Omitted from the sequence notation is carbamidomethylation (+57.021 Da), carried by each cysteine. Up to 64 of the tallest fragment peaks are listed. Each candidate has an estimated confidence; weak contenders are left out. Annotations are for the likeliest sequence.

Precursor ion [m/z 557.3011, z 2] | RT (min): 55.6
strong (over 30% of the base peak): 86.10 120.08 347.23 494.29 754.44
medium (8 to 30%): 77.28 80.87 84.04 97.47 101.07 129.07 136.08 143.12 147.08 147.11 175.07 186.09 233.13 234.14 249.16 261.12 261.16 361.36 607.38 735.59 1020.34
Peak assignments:
147.11,y_1
234.14,y_2
347.23,y_3
494.29,y_4
607.38,y_5
754.44,y_6
175.07,b_2
147.08,a_2
186.09,internal-GQ
261.16,internal-FI
84.04,immonium Q-NH3
86.10,immonium L/I
101.07,immonium Q
120.08,immonium F
Best hit: SSGQFIFLSK
Estimated confidence: firm
Calculated mass: 1112.5866 Da
Explained intensity: 72%
Bond coverage: 7 of 9
Source protein: DNA/RNA-binding protein Alba-like domain-containing protein (GSPATT00016975001, A0DHS1)
Residues the ladder does not order: G3-Q4

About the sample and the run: Sample: Paramecium tetraurelia. Protein digestion was performed with trypsin. Instrument of acquisition: timsTOF Pro 2.